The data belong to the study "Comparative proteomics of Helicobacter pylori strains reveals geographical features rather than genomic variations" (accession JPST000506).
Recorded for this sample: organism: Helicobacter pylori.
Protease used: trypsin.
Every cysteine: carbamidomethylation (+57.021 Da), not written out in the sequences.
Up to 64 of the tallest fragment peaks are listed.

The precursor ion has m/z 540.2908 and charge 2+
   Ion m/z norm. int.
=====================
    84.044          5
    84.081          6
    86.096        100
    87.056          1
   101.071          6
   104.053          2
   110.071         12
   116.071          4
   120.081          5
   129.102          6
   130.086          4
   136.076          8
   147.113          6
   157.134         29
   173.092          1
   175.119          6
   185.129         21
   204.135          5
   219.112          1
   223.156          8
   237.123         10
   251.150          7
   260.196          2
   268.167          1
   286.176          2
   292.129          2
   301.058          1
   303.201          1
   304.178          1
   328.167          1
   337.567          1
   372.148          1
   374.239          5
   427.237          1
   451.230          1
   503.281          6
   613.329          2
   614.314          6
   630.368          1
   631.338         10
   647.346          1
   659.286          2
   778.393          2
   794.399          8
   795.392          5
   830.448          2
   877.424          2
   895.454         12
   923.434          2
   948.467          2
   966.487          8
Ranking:
- IATYQENLK [near certain, 99%]
Elemental formula: C48H78N12O16 | Calculated monoisotopic mass: 1078.5659 Da | Precursor error: +1.1 ppm | Matched intensity: 75% | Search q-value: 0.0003 | Neutral mass: 1078.567 Da
Fragment assignments: 84.044: Imm-E-H2O, 84.081: Imm-K-NH3, 86.096: Imm-L/I, 87.056: Imm-N, 101.071: Imm-Q, 129.102: y1-H2O, 130.086: y1-NH3, 136.076: Imm-Y, 147.113: y1, 157.134: a2, 173.092: int AT, 185.129: b2, 260.196: y2, 268.167: b3-H2O, 286.176: b3, 292.129: int YQ, 372.148: int QEN, 374.239: y3, 503.281: y4, 613.329: y5-H2O, 614.314: y5-NH3, 631.338: y5, 794.399: y6, 895.454: y7, 966.487: y8
Likely also present: HLAEPVMVGK/2 at m/z 540.80, with 204.135: y2, 251.150: b2, 303.201: y3, 451.230: b4, 630.368: y6, 647.346: b6, 778.393: b7, 830.448: y8